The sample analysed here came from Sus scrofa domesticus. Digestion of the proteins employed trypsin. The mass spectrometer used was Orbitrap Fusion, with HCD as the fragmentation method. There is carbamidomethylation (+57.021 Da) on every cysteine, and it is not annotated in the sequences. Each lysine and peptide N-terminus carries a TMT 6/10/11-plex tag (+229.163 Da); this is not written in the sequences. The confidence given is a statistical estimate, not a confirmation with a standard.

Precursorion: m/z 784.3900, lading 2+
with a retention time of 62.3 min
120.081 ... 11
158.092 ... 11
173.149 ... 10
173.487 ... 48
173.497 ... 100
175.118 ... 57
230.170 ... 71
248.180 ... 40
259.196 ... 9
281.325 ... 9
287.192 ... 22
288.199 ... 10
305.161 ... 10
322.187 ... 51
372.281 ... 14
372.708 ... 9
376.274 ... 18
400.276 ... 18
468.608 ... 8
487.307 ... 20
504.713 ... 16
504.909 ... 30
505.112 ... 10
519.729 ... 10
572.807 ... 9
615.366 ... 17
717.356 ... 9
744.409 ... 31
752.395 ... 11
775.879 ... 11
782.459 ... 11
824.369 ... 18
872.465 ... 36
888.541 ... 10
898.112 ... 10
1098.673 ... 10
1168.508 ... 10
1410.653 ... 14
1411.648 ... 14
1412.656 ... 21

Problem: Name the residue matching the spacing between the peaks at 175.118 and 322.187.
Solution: A gap of 147.069 fits phenylalanine (F), residue mass 147.068.

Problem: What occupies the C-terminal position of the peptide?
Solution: It is arginine (R).

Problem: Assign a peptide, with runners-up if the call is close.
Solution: GISQEQMNEFR (confidence 0.99)

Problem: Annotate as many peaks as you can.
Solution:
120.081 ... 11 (imm F)
158.092 ... 11 (y1-NH3)
173.149 ... 10 (unknown)
173.487 ... 48 (unknown)
173.497 ... 100 (unknown)
175.118 ... 57 (y1)
230.170 ... 71 (tag ion)
248.180 ... 40 (unknown)
259.196 ... 9 (a1)
281.325 ... 9 (unknown)
287.192 ... 22 (b1)
288.199 ... 10 (unknown)
305.161 ... 10 (y2-NH3)
322.187 ... 51 (y2)
372.281 ... 14 (a2)
372.708 ... 9 (unknown)
376.274 ... 18 (unknown)
400.276 ... 18 (b2)
468.608 ... 8 (unknown)
487.307 ... 20 (b3)
504.713 ... 16 (unknown)
504.909 ... 30 (unknown)
505.112 ... 10 (unknown)
519.729 ... 10 (unknown)
572.807 ... 9 (unknown)
615.366 ... 17 (b4)
717.356 ... 9 (unknown)
744.409 ... 31 (b5)
752.395 ... 11 (unknown)
775.879 ... 11 (precursor-NH3++)
782.459 ... 11 (unknown)
824.369 ... 18 (y6)
872.465 ... 36 (b6)
888.541 ... 10 (unknown)
898.112 ... 10 (unknown)
1098.673 ... 10 (unknown)
1168.508 ... 10 (y9)
1410.653 ... 14 (unknown)
1411.648 ... 14 (unknown)
1412.656 ... 21 (unknown)

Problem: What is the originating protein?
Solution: Alpha-actinin-1 (A0A8D0Z9E8), residues 772 to 782; the same sequence is also encoded elsewhere (other genes: 41).

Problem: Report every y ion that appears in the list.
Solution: y1, y2, y6 and y9.

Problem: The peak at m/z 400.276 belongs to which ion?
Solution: The peak at m/z 400.276 comes from b2, that is, the first 2 residues (GI), charge 1+.

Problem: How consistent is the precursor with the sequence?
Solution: We calculate m/z 784.3904, so the error is -0.6 ppm.